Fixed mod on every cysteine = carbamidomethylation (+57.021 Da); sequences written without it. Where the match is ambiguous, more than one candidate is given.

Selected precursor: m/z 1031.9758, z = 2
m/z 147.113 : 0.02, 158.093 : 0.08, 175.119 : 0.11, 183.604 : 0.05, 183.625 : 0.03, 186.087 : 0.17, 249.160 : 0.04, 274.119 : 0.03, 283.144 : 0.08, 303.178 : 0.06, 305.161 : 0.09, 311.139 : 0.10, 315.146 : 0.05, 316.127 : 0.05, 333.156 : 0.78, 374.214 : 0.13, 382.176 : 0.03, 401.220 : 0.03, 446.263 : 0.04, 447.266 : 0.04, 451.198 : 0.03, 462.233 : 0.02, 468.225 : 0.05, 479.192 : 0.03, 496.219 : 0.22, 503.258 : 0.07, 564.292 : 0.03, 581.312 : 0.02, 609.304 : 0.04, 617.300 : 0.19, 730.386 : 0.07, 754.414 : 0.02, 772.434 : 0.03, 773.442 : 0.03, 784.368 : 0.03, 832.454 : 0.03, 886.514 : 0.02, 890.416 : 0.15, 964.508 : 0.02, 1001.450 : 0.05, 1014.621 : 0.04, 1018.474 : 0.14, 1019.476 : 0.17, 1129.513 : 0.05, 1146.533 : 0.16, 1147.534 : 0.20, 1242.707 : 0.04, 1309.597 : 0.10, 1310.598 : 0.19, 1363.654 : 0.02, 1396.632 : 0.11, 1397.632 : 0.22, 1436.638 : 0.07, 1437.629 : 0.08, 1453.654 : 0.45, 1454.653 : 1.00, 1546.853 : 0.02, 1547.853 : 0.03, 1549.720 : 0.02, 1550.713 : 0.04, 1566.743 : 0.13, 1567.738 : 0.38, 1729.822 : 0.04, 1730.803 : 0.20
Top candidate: NAFYIGSYQQCINEAQR with an M+1 precursor (prob. 90%)
Modified residues: only the fixed ones; Bonds covered: 15 of 16; From protein: Coatomer subunit epsilon (COPE, O14579); Residues: 24-40; Taxon: Homo sapiens; Neutral mass: 2061.937 Da (M+1 peak)
Fragment matches:
158.093	a2+
175.119	y1+
186.087	b2+
283.144	FY-CO internal
303.178	y2+
305.161	a3+
311.139	FY internal
315.146	b3-H2O+
316.127	b3-NH3+
333.156	b3+
374.214	y3+
382.176	AFY internal
468.225	a4+
479.192	b4-NH3+
496.219	b4+
503.258	y4+
581.312	a5+
609.304	b5+
617.300	y5+
730.386	y6+
890.416	y7+
1001.450	y8-NH3+
1018.474	y8+
1019.476	y8+ iso1
1129.513	y9-NH3+
1146.533	y9+
1147.534	y9+ iso1
1309.597	y10+
1310.598	y10+ iso1
1396.632	y11+
1397.632	y11+ iso1
1453.654	y12+
1454.653	y12+ iso1
1549.720	y13-NH3+
1550.713	y13-NH3+ iso1
1566.743	y13+
1567.738	y13+ iso1

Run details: Species of origin: Homo sapiens. Sample conditions: material: high-grade serous ovarian tumour tissue; clinical group: high-grade serous ovarian cancer. Digested with trypsin. Peptide fragmentation: HCD.